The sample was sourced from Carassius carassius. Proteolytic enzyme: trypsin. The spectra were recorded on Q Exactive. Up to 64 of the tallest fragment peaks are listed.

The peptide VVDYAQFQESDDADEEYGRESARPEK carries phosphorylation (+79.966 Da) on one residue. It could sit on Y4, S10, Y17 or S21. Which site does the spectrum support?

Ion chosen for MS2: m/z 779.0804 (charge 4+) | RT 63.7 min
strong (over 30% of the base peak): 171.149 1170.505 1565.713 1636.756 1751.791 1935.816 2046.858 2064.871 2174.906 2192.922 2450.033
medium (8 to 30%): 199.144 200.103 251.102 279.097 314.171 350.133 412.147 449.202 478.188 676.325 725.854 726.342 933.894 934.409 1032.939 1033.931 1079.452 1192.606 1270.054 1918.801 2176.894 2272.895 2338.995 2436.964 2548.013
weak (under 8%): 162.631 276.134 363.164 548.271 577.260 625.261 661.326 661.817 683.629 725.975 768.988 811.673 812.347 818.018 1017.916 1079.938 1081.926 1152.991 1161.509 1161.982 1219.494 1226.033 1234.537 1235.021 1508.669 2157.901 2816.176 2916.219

b6 at 676.325, y18^2+ at 1081.926 and y20^2+ at 1219.494: consistent with S10, not with Y4. Putting the modification on S10 matches y13 at 1565.713, y14 at 1636.756 and y15 at 1751.791; putting it on Y17 does not. Ion(s) y13 at 1565.713, y14 at 1636.756 and y15 at 1751.791: match for S10, no match for S21. The site turns out to be S10: VVDYAQFQES(ph)DDADEEYGRESARPEK.

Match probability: 99%
Annotation:
| m/z | ion |
|---|---|
| 2064.871 | y18-98 |
| 1636.756 | y14 |
| 1751.791 | y15 |
| 1935.816 | y17-98 |
| 1565.713 | y13 |
| 2192.922 | y19-98 |
| 1170.505 | y20-98^2+ |
| 171.149 | a2 |
| 2272.895 | y19-18 |
| 725.854 | y12^2+ |
| 251.102 | internal DY-28 |
| 279.097 | internal DY |
| 314.171 | b3 |
| 199.144 | b2 |
| 1192.606 | y10 |
| 350.133 | internal DYA |
| 2548.013 | y21-18 |
| 676.325 | b6 |
| 449.202 | internal VDYA |
| 200.103 | internal AQ |
| 1032.939 | y18-98^2+ |
| 933.894 | y16^2+ |
| 1270.054 | y22-98^2+ |
| 276.134 | internal QF |
| 2916.219 | y25-98 |
| 1219.494 | y20^2+ |
| 661.326 | y11^2+ |
| 1234.537 | y21-98^2+ |
| 363.164 | internal YAQ |
| 1081.926 | y18^2+ |
| 548.271 | b5 |